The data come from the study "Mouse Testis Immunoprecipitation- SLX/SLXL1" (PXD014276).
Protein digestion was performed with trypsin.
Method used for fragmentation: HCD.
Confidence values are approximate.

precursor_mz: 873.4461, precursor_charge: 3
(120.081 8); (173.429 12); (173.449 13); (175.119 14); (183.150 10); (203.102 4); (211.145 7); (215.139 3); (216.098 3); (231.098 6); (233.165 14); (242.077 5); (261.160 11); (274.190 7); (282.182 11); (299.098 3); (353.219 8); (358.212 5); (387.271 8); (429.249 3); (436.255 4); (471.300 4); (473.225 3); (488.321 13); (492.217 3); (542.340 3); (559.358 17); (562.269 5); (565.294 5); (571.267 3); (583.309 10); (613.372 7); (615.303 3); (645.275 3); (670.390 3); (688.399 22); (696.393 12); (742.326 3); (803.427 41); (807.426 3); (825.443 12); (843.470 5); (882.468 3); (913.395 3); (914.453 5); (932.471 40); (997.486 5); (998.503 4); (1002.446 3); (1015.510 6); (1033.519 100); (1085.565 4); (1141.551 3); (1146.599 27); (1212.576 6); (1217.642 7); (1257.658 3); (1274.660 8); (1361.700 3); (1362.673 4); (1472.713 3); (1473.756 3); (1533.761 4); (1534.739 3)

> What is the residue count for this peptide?
Length: 25 residues.

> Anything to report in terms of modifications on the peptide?
Negative.

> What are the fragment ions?
175.119 → y1 +R
274.190 → y2 +V
387.271 → y3 +L
488.321 → y4 +T
559.358 → y5 +A
688.399 → y6 +E
803.427 → y7 +D
932.471 → y8 +E
1033.519 → y9 +T
1146.599 → y10 +I
1217.642 → y11 +A
1274.660 → y12 +G
1361.700 → y13 +S
1533.761 → y15 +GD
261.160 → b2 +LF
358.212 → b3 +P
471.300 → b4 +I
542.340 → b5 +A
613.372 → b6 +A
843.470 → b8 +TE
1257.658 → b12
1472.713 → b15 +SGA
670.390 → y6-H2O
914.453 → y8-H2O
1015.510 → y9-H2O
565.294 → y10-NH3++
825.443 → b8-H2O
233.165 → a2
183.150 → PI-CO internal
203.102 → TE-CO internal
211.145 → PI internal
215.139 → IT internal
216.098 → SGA internal
231.098 → TE internal
282.182 → PIA internal
353.219 → PIAA internal
429.249 → FPIA internal
473.225 → TELE internal
583.309 → PIAATE internal
120.081 → Imm-F

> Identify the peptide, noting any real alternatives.
LFPIAATELEGDSGAITEDEATLVR
Probability correct: 99%

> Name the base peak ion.
You are looking at y9 at m/z 1033.519, which corresponds to the last 9 residues (TEDEATLVR), charge 1+.